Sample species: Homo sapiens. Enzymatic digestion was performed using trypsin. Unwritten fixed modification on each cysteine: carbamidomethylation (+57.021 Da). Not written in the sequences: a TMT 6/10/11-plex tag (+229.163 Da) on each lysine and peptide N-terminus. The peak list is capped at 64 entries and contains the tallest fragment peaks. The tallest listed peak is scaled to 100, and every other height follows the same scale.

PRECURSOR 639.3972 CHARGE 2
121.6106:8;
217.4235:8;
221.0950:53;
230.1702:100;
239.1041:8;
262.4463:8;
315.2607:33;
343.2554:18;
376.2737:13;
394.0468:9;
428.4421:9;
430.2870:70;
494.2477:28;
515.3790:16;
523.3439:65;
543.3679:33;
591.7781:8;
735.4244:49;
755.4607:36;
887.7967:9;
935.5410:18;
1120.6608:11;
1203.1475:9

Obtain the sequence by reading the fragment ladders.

The 2+ precursor at m/z 639.3972 corresponds to a neutral mass of 1276.780 Da.

The y ladder begins at 19.018 (water plus a proton) and is read from the C-terminus:
y1 376.2737: +357.2559 = K(+229.16)
y2 523.3439: +147.0702 = F
y4 735.4244: +212.0805 = tentatively D + P, order unknown
y6 935.5410: +200.1166 = tentatively L/I + S, or T + V, order unknown
MH+ minus the last y ion: 342.25 = L/I with the terminal +229.16

Beginning at a proton (1.007), read the b ions from the N-terminus:
b1 343.2554: +342.2481 = L/I with the terminal +229.16
b2 430.2870: +87.0316 = S
b3 543.3679: +113.0809 = L/I

So far the sequence reads LSL(212.0805 Da)FK, with masses in place of the unread parts. L is written for L/I.

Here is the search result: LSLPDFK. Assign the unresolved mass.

212.0805 Da is PD, whose residues add up to 212.080.
Peptide mass: 1276.780 Da (calculated).

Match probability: 98%
What each peak is:
- 230.1702: whole tag
- 315.2607: a1
- 343.2554: b1
- 376.2737: y1
- 430.2870: b2
- 515.3790: a3
- 523.3439: y2
- 543.3679: b3
- 735.4244: y4
- 935.5410: y6